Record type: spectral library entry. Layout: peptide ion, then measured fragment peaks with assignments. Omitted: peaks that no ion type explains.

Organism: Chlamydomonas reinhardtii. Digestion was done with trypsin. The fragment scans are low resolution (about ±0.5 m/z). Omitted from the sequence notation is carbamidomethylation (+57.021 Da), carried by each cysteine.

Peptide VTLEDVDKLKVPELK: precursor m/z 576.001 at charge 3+
201.10 5 b2
260.17 17 y2
477.97 10 y8^2
509.64 24 y13^3
543.34 26 y14^3
558.32 13 b5
559.38 6 b5 M+1
642.58 13 y11^2
657.67 30 b6
658.64 6 b6 M+1
707.11 24 y12^2
713.53 3 y6
725.14 9 b13-H2O^2
734.17 59 b13^2
763.70 100 y13^2
772.45 9 b7
814.46 19 y14^2
P(correct): 0.99

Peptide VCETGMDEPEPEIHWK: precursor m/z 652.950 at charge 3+
260.10 9 b2
333.25 4 y2
405.36 17 y6^2
470.35 3 y3
490.31 3 b4
518.46 42 y8^2
573.91 27 y9-H2O^2
583.02 14 y9^2
620.05 18 y15^3
640.46 5 y10^2
678.35 5 b6
734.38 11 y12^2
785.04 28 y13^2
793.33 9 b7
794.33 3 b7 M+1
809.50 31 y6
810.48 12 y6 M+1
840.61 29 y14-H2O^2
849.58 100 y14^2
922.38 15 b8
923.33 4 b8 M+1
929.60 22 y15^2
1035.63 12 y8
1036.58 7 y8 M+1
P(correct): 0.99

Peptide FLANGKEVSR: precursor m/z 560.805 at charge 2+
233.19 29 a2
261.16 19 b2
262.15 8 y2
332.19 7 b3
338.32 3 y6^2
361.25 11 y3
362.32 2 y3 M+1
395.34 21 y7^2
430.89 100 y8^2
446.26 4 b4
487.28 26 y9^2
490.28 19 y4
491.23 4 y4 M+1
551.77 17 prec-H2O^2
614.37 3 b6-NH3
615.46 1 b6-NH3 M+1
618.38 9 y5
619.42 2 y5 M+1
631.35 3 b6
675.41 25 y6
676.44 8 y6 M+1
760.48 6 b7
761.49 2 b7 M+1
789.45 28 y7
790.46 9 y7 M+1
843.51 18 y8-NH3
844.48 6 y8-NH3 M+1
859.49 3 b8
860.57 60 y8
861.54 23 y8 M+1
946.53 3 b9
947.64 1 b9 M+1
P(correct): 0.99

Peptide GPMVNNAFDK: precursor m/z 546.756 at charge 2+
262.16 3 y2
286.12 6 b3
357.21 7 a4
385.25 7 b4
404.37 11 y7^2
409.22 6 y3
480.29 4 y4
482.32 4 b5-NH3
499.25 3 b5
537.49 44 prec-H2O^2
594.28 4 y5
656.45 8 a7
667.32 4 b7-NH3
708.35 28 y6
709.33 9 y6 M+1
807.49 100 y7
808.49 49 y7 M+1
938.53 7 y8
939.55 3 y8 M+1
946.50 3 b9
P(correct): 0.99

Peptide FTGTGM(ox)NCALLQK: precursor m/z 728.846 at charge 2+
258.12 6 y2-NH3
275.21 5 y2
388.26 16 y3
501.35 12 y4
572.44 7 y5
593.35 7 b6-H2O
595.96 25 y11-H2O^2
604.91 32 y11^2
655.45 18 y12^2
720.06 100 prec-H2O^2
846.44 12 y7
847.43 6 y7 M+1
993.55 9 y8
1050.64 19 y9
1051.58 16 y9 M+1
1069.53 5 b10
1164.62 6 b11-H2O
1182.63 6 b11
1208.71 12 y11
1310.76 8 b12
P(correct): 0.99